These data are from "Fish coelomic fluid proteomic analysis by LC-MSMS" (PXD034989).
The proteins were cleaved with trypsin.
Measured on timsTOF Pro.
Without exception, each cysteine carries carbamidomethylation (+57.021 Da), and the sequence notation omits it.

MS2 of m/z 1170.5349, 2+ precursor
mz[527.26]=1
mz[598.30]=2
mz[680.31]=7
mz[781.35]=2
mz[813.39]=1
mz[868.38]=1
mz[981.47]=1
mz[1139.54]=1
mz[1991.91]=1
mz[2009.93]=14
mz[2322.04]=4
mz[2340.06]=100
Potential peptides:
1) CGIPVASQCIDGTLSTPECFK (prob. 90%)
Modified residues: only the fixed ones | Mass error: -1.9 ppm | Matched intensity: 97% | Bonds covered: 9 of 20 | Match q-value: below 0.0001
Fragment assignments:
527.26: b5
598.30: b6
680.31: y5
781.35: y6
813.39: b8
868.38: y7
981.47: y8
1139.54: y10
1991.91: y18-H2O
2009.93: y18
2340.06: precursor